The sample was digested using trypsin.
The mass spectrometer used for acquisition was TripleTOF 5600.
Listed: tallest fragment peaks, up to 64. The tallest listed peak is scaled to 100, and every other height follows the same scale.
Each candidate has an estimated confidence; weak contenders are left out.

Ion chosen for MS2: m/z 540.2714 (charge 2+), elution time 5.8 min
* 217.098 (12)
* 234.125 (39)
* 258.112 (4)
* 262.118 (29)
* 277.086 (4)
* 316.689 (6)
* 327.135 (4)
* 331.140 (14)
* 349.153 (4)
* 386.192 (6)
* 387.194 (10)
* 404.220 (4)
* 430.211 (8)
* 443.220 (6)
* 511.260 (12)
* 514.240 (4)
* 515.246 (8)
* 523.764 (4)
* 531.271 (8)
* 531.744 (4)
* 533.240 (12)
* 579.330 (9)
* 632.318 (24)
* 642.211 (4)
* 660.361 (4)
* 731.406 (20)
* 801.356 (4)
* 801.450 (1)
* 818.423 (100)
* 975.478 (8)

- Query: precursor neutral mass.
  Result 1078.528 Da; calc: (m/z − 1.00728) × 2.

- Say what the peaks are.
  y3 404.22, y5 632.32, y6 731.41, y7 818.42, b2 262.12, b3 349.15, y3-17 387.19, y4-18 515.25, b3-18 331.14, b4-18 430.21, a2 234.13, prec-18^2+ 531.27

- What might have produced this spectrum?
  NFSVVEQEK, 0.99

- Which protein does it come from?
  Beta-enolase (A0A8C4E093), residues 108 to 116 (other genes whose proteins hold it: 2).

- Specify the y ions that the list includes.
  y3, y5, y6 and y7.

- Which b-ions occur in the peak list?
  b2 and b3.